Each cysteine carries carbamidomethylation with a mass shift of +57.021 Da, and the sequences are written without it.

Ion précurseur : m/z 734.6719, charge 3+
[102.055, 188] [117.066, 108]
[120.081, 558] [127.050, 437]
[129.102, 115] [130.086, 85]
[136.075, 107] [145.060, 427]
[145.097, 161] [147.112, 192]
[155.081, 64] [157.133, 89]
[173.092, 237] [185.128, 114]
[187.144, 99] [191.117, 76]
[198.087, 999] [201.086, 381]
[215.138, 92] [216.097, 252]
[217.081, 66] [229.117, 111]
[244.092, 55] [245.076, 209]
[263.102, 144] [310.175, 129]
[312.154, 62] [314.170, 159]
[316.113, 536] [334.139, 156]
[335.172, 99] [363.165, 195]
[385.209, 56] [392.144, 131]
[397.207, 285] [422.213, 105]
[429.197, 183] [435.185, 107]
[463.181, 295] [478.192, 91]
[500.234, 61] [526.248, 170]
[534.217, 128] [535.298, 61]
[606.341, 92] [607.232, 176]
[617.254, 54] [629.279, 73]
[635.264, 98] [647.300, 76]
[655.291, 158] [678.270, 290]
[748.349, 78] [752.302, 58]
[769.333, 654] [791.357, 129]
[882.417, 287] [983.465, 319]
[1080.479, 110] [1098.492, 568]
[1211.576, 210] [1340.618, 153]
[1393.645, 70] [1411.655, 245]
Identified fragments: b2-H2O+ 198.087, y6+ 769.333, y9+ 1098.492, imm F 120.081, internal DEA 316.113, b1+ 145.060, internal EA 201.086, y8+ 983.465, internal AFDE 463.181, b6+ 678.270, y7+ 882.417, y3+ 397.207, b2+ 216.097, y12+ 1411.655, internal EA-CO 173.092, y10+ 1211.576, internal DE 245.076, b3+ 363.165, y1+ 147.112, imm E 102.055, internal DEAI 429.197, b5+ 607.232, y4+ 526.248, internal EAI 314.170, y5+ 655.291, internal AFD 334.139, y11+ 1340.618, internal FD 263.102, internal FDE 392.144, b7+ 791.357, y2+ 310.175, y1-H2O+ 129.102, internal AI 185.128, internal LD 229.117, y9-H2O+ 1080.479, a1+ 117.066, imm Y 136.075, internal TL-CO 187.144, a3+ 335.172, internal TL 215.138, b4+ 478.192, internal AI-CO 157.133, y1-NH3+ 130.086, y12-H2O+ 1393.645, internal DT 217.081, y6-NH3+ 752.302, internal EAIA 385.209, internal NE 244.092
Ranking:
#1 [Carbamyl]-TAFDEAIAELDTLNEESYK	99%
Mods: carbamylation on the N-terminus; Monoisotopic mass: 2201.0012 Da; Precursor mass error: -3.3 ppm; Protein match: 14-3-3 protein beta/alpha (YWHAB, P31946); Protein's organism: Homo sapiens

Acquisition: Taxon: Homo sapiens. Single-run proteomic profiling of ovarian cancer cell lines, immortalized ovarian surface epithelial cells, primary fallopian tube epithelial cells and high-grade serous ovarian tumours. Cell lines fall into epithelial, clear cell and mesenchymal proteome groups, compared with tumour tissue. Conditions of this sample: material: cell line; strain: 59M. Peptides were generated by digestion with trypsin. The method of fragmentation was HCD.